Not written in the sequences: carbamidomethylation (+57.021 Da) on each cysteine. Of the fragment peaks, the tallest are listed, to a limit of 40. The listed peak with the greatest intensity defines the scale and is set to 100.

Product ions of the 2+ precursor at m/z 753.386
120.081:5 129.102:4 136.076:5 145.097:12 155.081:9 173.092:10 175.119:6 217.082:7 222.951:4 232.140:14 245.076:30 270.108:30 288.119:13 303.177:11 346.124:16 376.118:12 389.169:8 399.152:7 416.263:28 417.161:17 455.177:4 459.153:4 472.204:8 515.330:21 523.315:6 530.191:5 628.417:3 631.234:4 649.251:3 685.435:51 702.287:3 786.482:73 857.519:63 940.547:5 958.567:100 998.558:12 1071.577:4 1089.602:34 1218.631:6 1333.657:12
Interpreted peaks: [(958.57, "y_10"), (786.48, "y_8"), (857.52, "y_9"), (685.44, "y_7"), (1089.60, "y_11"), (245.08, "internal DE"), (270.11, "b_3-H2O"), (416.26, "y_4"), (515.33, "y_5"), (417.16, "b_4"), (346.12, "internal TDE"), (232.14, "y_2"), (288.12, "b_3"), (145.10, "a_2"), (376.12, "internal DEM"), (303.18, "y_3"), (173.09, "b_2"), (155.08, "b_2-H2O"), (389.17, "a_4"), (399.15, "b_4-H2O"), (217.08, "internal TD"), (175.12, "y_1"), (530.19, "b_5-H2O"), (631.23, "b_6-H2O"), (628.42, "y_6"), (649.25, "b_6")]
Peptide call: ATDEMTATGIVLAGR, 0.99
Calculated mass: 1504.7555 Da | Explained intensity: 88% | Bond coverage: 13 of 14 | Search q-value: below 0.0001 | Protein match: tRNA-splicing endonuclease (endA2, A0A060HD49) | Position in protein: 142-156

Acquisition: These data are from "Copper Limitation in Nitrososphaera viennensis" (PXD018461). This one is from Nitrososphaera viennensis EN76. Experimental condition: strain: EN76; material: cells; treatment: copper limitation (TETA chelator); time: 13 days; extract: TRIzol protein extract. Digestion: trypsin. Acquired on Q Exactive Plus. Fragment m/z values are singly charged equivalents where a charge could be assigned, and as recorded otherwise.